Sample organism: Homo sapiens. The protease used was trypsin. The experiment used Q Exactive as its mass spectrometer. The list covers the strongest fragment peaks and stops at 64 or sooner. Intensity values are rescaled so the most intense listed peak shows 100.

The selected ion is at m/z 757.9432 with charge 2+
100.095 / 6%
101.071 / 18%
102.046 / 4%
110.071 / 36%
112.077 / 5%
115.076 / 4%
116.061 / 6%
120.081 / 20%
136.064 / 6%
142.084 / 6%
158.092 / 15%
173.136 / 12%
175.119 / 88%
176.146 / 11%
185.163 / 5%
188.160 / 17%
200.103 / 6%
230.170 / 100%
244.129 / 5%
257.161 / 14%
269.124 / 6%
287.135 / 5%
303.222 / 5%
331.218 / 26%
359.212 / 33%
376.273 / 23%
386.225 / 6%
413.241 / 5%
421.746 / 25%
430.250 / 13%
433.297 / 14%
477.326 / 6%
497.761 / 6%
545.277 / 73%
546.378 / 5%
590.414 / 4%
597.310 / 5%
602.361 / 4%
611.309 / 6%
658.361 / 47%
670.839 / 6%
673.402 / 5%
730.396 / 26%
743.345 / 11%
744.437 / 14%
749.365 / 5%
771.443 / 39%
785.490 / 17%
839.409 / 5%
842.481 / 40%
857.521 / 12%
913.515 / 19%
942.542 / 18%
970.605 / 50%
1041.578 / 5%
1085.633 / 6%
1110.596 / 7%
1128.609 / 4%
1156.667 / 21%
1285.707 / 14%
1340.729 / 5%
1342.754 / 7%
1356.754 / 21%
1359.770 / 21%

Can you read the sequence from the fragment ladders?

The precursor ion (m/z 757.9432, charge 2+) has a neutral mass of 1513.872 Da.

y ladder, starting at 19.018 for water plus a proton, read from the C-terminus:
y1 175.119: +156.101 = R
y(n) 602.361: +427.242 = a gap that this step does not resolve
y(n) 673.402: +71.041 = A
y(n) 744.437: +71.035 = A
y(n) 857.521: +113.084 = L/I
y(n) 970.605: +113.084 = L/I
y(n) 1085.633: +115.028 = D
y(n) 1156.667: +71.034 = A
From the final y ion to the full peptide (MH+): 358.21 = E with the terminal +229.16

b series, N-terminal residue first, counted from a proton (1.007):
b1 359.212: +358.205 = E with the terminal +229.16
b2 430.250: +71.038 = A
b3 545.277: +115.027 = D
b4 658.361: +113.084 = L/I
b5 771.443: +113.082 = L/I
b6 842.481: +71.038 = A
b7 913.515: +71.034 = A
b8 1041.578: +128.063 = Q
b9 1128.609: +87.031 = S
From the last b ion up to MH+ less water: 368.26 = a gap that this step does not resolve

b 1128.609 plus y 175.119 differs from the neutral mass plus two protons by 212.16 = possibly L/I + V (order not shown)

These steps get as far as (tmt)-EADLLAAQS(212.16 Da)R, leaving the gaps open. Any L could be I.

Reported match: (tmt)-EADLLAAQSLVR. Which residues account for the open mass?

212.16 = LV (calculated 212.152)
The peptide's calculated mass is 1513.867 Da.

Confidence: 99%
Identified fragments:
y(1): 175.119
y(5): 602.361
y(6): 673.402
y(7): 744.437
y(8): 857.521
y(9): 970.605
y(10): 1085.633
y(11): 1156.667
b(1): 359.212
b(2): 430.250
b(3): 545.277
b(4): 658.361
b(5): 771.443
b(6): 842.481
b(7): 913.515
b(8): 1041.578
b(9): 1128.609
y(1)-NH3: 158.092
y(2)-NH3: 257.161
b(9)-H2O: 1110.596
a(1): 331.218
int. AQ: 200.103
int. AQS-H2O: 269.124
int. AQS: 287.135
int. ADLL: 413.241
Imm-Q: 101.071
tag ion: 230.170